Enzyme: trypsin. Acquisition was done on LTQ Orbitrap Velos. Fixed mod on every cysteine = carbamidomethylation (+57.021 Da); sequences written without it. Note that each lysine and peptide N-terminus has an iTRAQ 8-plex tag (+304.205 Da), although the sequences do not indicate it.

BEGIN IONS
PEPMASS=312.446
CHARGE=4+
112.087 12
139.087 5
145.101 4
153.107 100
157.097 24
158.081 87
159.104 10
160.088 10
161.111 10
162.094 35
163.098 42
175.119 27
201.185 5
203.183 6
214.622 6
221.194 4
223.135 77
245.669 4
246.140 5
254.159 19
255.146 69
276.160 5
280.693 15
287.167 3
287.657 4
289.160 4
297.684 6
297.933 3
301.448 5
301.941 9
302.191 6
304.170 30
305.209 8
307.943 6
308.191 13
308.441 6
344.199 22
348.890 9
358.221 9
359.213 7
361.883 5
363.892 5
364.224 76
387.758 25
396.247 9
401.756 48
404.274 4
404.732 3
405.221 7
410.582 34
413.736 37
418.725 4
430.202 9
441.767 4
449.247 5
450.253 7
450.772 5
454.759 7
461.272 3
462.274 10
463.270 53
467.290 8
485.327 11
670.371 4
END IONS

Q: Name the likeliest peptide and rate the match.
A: VRLENRR
Certainty: 95%

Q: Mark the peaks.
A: 112.087 [imm. R-NH3], 175.119 [y_1], 214.622 [y_3-NH3²⁺], 223.135 [y_3²⁺], 280.693 [b_2²⁺], 287.657 [y_4²⁺], 307.943 [p-H2O⁴⁺], 308.191 [p-NH3⁴⁺], 308.441 [p-NH3⁴⁺ isotope], 344.199 [y_5²⁺], 358.221 [b_6³⁺], 401.756 [b_4²⁺], 404.274 [b_1], 413.736 [y_6-NH3²⁺], 670.371 [y_5-NH3]

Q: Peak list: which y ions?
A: y1, y3, y4 and y5.

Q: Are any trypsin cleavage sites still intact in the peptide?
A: The missed-cleavage count is 2, with no cut after R2 and R6.

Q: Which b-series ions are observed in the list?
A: b1, b2, b4 and b6.